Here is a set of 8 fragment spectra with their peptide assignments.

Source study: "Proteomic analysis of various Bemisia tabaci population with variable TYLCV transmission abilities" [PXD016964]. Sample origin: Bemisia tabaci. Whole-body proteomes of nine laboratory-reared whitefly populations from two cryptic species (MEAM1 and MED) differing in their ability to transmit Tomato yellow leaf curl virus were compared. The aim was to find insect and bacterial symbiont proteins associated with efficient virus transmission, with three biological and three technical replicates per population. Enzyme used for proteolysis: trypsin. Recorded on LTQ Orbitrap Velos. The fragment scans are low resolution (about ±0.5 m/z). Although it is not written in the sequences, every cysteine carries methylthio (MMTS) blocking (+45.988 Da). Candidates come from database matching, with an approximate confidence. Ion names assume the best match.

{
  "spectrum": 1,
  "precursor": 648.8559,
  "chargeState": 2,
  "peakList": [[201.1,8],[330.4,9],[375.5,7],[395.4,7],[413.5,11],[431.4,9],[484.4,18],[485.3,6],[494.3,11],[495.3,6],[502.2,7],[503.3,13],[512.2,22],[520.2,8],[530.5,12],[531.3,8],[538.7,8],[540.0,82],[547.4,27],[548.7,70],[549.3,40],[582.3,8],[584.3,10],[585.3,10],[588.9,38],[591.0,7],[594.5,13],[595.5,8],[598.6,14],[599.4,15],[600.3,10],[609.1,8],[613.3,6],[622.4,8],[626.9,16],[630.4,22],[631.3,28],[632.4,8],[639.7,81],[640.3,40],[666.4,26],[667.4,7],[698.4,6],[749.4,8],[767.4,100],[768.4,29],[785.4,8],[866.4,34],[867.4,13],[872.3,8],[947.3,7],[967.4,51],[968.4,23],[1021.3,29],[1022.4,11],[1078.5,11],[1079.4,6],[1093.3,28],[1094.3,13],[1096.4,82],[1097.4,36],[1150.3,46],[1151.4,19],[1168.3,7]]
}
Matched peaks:
201.1  b2
484.4  y8^2
503.3  y4
512.2  b5-18
548.7  y9^2
598.6  y10^2
613.3  b6-18
631.3  b6
632.4  b6 isotope
639.7  precursor-18^2
666.4  y5
667.4  y5 isotope
749.4  y6-18
767.4  y6
768.4  y6 isotope
866.4  y7
867.4  y7 isotope
967.4  y8
968.4  y8 isotope
1021.3  b9
1022.4  b9 isotope
1078.5  y9-18
1096.4  y9
1097.4  y9 isotope
1150.3  b10
1151.4  b10 isotope
Proposed sequence: TVETVTYKVEK (confident, 99%)
Formula: C58H97N13O20 | Precursor error: -0.0 ppm | Intensity explained: 59% | Bonds covered: 9 of 10 | Taxon: Bemisia tabaci

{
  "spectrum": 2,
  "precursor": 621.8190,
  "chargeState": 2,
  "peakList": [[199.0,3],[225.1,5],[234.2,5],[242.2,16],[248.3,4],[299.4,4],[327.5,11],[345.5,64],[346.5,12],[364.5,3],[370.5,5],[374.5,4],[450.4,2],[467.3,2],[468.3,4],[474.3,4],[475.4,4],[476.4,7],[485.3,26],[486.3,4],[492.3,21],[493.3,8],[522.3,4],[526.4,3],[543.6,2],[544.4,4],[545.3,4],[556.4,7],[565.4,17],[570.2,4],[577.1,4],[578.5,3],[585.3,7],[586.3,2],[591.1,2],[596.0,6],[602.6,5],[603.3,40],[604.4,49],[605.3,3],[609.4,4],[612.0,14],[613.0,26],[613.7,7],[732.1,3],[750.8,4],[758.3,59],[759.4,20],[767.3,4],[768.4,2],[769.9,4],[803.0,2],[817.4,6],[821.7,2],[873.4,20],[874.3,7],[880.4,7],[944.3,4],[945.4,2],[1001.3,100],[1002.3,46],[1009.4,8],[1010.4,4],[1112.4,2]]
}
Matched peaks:
225.1  b2-17
234.2  y2
242.2  b2
467.3  b5-18
476.4  y4
485.3  b5
486.3  b5 isotope
492.3  y10-18^2
565.4  y11^2 or b6-17
613.0  precursor-18^2
758.3  y7
759.4  y7 isotope
767.3  b8
768.4  b8 isotope
873.4  y8
874.3  y8 isotope
880.4  b9
944.3  y9
945.4  y9 isotope
1001.3  y10
1002.3  y10 isotope
1009.4  b10
1010.4  b10 isotope
1112.4  y11-17
Proposed sequence: LQGADPNALESK (confident, 99%)
Formula: C52H87N15O20 | Precursor error: -1.4 ppm | Intensity explained: 56% | Bonds covered: 7 of 11 | Taxon: Bemisia tabaci

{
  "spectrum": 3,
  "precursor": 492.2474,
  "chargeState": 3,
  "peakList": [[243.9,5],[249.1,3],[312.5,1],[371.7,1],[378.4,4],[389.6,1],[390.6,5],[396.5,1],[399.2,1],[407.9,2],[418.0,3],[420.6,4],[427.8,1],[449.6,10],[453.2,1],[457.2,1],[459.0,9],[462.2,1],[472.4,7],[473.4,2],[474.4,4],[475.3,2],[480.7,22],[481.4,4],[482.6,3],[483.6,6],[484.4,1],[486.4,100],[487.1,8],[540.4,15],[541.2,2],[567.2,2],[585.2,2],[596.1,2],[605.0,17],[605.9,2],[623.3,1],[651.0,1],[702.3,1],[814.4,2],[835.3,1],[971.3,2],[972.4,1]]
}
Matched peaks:
243.9  y4^2
249.1  b2-18
449.6  y10^3
459.0  y7^2
540.4  y8^2
605.0  y9^2
Proposed sequence: EHEYHRHPLTR (confident, 99%)
Formula: C64H95N23O18 | Precursor error: -1.5 ppm | Intensity explained: 22% | Bonds covered: 5 of 10 | Taxon: Bemisia tabaci

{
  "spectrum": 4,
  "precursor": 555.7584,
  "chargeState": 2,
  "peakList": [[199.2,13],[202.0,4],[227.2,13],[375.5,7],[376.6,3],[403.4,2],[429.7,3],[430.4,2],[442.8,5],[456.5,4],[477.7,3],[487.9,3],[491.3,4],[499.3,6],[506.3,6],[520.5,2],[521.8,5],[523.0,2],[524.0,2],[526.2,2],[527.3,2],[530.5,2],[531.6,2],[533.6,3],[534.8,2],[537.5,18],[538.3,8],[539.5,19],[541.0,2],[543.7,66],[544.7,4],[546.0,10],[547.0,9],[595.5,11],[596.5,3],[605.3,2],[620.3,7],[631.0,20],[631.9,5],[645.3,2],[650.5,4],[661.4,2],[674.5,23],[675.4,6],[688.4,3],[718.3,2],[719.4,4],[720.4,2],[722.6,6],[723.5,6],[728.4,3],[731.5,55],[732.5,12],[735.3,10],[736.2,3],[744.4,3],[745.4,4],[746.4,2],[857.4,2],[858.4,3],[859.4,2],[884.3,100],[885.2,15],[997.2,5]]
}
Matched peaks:
199.2  a2
227.2  b2
491.3  b4
506.3  y4
605.3  b5
620.3  y5
719.4  b6-17
720.4  b6-17 isotope
735.3  y6
884.3  y7
885.2  y7 isotope
Proposed sequence: ILCDNMTVR (confident, 99%)
Formula: C44H79N13O14S3 | Precursor error: -0.8 ppm | Intensity explained: 31% | Bonds covered: 4 of 8 | Taxon: Bemisia tabaci

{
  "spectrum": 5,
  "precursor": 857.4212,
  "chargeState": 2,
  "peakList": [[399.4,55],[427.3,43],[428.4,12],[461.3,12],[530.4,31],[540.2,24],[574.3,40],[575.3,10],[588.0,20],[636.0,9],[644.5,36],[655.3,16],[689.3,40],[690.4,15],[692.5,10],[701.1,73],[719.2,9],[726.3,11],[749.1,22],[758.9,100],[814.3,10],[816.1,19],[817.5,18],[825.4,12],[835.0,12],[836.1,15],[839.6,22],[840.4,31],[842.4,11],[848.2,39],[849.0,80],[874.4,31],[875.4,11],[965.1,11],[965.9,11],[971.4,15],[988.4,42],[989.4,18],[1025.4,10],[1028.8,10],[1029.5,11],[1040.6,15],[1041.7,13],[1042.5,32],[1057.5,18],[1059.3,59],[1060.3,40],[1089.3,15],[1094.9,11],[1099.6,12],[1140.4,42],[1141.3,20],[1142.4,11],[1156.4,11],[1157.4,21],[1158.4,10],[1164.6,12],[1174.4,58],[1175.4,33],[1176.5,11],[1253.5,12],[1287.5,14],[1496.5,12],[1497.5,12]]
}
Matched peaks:
427.3  b4
428.4  b4 isotope
461.3  y4
530.4  y10^2
540.2  b5
574.3  y5
575.3  y5 isotope
588.0  y11^2
644.5  y12^2
655.3  b6
689.3  y6
690.4  y6 isotope
701.1  y13^2
726.3  b7
817.5  y7
840.4  b8
848.2  precursor-18^2
874.4  y8
875.4  y8 isotope
971.4  y9-17
988.4  y9
989.4  y9 isotope
1025.4  b10
1059.3  y10
1060.3  y10 isotope
1140.4  b11
1141.3  b11 isotope
1156.4  y11-18
1157.4  y11-17
1158.4  y11-17 isotope
1174.4  y11
1175.4  y11 isotope
1253.5  b12
1287.5  y12
1496.5  b14
Proposed sequence: [-17.0265]-QSDILDANGKDINEAK (confident, 99%)
Formula: C71H116N20O29 | Precursor error: +3.6 ppm | Intensity explained: 61% | Bonds covered: 11 of 15 | Taxon: Bemisia tabaci

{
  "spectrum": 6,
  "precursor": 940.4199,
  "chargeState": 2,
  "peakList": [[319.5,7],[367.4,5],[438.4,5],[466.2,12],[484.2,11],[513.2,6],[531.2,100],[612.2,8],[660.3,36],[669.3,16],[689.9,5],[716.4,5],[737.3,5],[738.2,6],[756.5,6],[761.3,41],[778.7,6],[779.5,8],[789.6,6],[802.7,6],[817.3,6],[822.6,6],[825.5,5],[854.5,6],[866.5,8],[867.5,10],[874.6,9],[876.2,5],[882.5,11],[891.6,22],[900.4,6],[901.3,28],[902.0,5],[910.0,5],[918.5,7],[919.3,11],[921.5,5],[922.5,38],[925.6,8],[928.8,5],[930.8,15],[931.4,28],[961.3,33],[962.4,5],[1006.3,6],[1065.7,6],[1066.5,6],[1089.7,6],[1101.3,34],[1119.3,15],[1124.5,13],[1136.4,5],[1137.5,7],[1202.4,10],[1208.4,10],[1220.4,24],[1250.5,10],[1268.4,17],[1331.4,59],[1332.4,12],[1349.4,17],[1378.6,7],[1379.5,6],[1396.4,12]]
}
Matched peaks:
466.2  b5-18
484.2  b5
513.2  y5-18
531.2  y5
612.2  b6
660.3  y6
669.3  b7
738.2  b8-18
761.3  y7
874.6  y8
901.3  b9-18
919.3  b9
931.4  precursor-18^2
961.3  y9
962.4  y9 isotope
1006.3  b10
1101.3  b11-18
1119.3  b11
1124.5  y10
1202.4  b12-18
1220.4  b12
1250.5  y12-18
1268.4  y12
1331.4  b13-18
1332.4  b13-18 isotope
1349.4  b13
1378.6  y13-18
1396.4  y13
Proposed sequence: [-17.0265]-QGDTVQGSYSLTEPDGSR (confident, 99%)
Formula: C77H118N22O33 | Precursor error: +1.1 ppm | Intensity explained: 67% | Bonds covered: 9 of 17 | Taxon: Bemisia tabaci

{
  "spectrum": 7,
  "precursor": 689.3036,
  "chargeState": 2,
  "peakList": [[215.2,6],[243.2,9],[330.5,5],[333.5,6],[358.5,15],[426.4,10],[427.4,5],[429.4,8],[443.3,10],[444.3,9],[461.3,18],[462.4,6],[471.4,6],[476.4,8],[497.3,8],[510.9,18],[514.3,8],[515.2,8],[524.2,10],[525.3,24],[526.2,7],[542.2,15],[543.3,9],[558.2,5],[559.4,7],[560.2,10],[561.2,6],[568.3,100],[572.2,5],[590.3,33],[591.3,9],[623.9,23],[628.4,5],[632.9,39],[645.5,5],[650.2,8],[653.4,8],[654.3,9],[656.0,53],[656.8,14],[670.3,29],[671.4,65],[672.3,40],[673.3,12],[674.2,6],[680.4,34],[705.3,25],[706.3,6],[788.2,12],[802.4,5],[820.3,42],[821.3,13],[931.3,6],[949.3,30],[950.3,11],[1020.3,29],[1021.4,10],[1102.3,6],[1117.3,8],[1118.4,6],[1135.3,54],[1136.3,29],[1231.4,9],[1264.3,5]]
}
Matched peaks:
215.2  a2
243.2  b2
429.4  b4
443.3  y4-18
461.3  y4
462.4  y4 isotope
510.9  y9^2
558.2  b5
568.3  y10^2
572.2  y5-18
590.3  y5
591.3  y5 isotope
623.9  y11-18^2
632.9  y11^2
680.4  precursor-18^2
705.3  y6
706.3  y6 isotope
788.2  b7
802.4  y7-18
820.3  y7
821.3  y7 isotope
931.3  y8-18
949.3  y8
950.3  y8 isotope
1020.3  y9
1021.4  y9 isotope
1102.3  b10
1135.3  y10
1136.3  y10 isotope
1231.4  b11
1264.3  y11
Proposed sequence: IEDAEDDEGKEK (confident, 99%)
Formula: C55H88N14O27 | Precursor error: -1.2 ppm | Intensity explained: 58% | Bonds covered: 10 of 11

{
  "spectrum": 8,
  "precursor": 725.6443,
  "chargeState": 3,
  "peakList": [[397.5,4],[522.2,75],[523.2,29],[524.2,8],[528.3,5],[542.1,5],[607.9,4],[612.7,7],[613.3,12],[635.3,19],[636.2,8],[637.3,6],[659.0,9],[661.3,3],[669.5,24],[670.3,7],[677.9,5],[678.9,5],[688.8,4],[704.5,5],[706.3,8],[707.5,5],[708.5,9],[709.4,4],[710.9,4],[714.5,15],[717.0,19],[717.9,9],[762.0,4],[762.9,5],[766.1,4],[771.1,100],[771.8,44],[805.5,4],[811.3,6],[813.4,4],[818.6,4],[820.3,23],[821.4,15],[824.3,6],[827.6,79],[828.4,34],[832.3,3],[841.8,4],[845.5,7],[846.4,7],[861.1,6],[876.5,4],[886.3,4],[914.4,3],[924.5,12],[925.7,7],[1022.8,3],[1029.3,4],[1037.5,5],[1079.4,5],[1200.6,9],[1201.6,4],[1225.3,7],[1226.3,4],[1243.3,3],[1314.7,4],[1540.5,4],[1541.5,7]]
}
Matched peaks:
522.2  y4
523.2  y4 isotope
635.3  y5
636.2  y5 isotope
669.5  b12-18^2
706.3  y6
707.5  y6 isotope
714.5  b7
771.1  b14^2
820.3  y7
821.4  y7 isotope
827.6  b15^2
828.4  b8-17
845.5  b8
Proposed sequence: AINQGDDMCFTINAIPTCR (fairly confident, 90%)
Formula: C88H143N25O29S5 | Precursor error: +1.1 ppm | Intensity explained: 58% | Bonds covered: 6 of 18